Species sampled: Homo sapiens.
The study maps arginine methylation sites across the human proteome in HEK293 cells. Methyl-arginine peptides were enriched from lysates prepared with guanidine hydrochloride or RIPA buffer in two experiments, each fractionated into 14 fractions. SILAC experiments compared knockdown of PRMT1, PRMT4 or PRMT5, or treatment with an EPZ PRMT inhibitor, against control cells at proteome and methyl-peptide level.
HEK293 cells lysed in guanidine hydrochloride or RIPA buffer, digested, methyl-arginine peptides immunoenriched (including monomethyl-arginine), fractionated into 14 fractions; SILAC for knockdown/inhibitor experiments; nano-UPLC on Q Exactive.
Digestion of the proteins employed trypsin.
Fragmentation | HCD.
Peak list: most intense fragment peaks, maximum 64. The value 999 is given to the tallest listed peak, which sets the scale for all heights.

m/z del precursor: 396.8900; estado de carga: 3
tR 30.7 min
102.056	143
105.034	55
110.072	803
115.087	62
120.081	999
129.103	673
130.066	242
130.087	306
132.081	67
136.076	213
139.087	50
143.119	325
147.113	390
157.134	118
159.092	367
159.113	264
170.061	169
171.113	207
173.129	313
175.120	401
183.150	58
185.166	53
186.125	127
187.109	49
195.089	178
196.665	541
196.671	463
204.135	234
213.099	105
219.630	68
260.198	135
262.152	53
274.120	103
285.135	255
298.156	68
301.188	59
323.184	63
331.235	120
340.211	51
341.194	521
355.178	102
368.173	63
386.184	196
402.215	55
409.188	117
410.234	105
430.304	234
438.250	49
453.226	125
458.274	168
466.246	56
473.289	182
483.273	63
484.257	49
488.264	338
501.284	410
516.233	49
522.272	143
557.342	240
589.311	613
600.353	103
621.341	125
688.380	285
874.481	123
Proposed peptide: KWSVVTFHGK
Match confidence: confident, 99%
Mods: none
Elemental formula: C57H85N15O13
Precursor mass error: +2.6 ppm
Bond coverage: 8 of 9
Organism: Homo sapiens
Order not fixed by the main ion series: K1-W2
Matched peaks: 120.081 (Imm-F); 110.072 (Imm-H); 129.103 (y1-18); 589.311 (y5); 341.194 (y3); 501.284 (b4); 147.113 (y1); 159.092 (Imm-W); 488.264 (y4); 130.087 (y1-17); 688.380 (y6); 285.135 (internal-FH); 204.135 (y2); 386.184 (internal-TFH); 473.289 (a4); 195.089 (internal-HG); 522.272 (y9-17(2+)); 186.125 (y2-18); 874.481 (y8); 274.120 (internal-WS); 600.353 (b5); 298.156 (b2-17); 368.173 (internal-TFH-18); 323.184 (y3-18); 483.273 (b4-18); 402.215 (b3); 187.109 (y2-17); 484.257 (b4-17)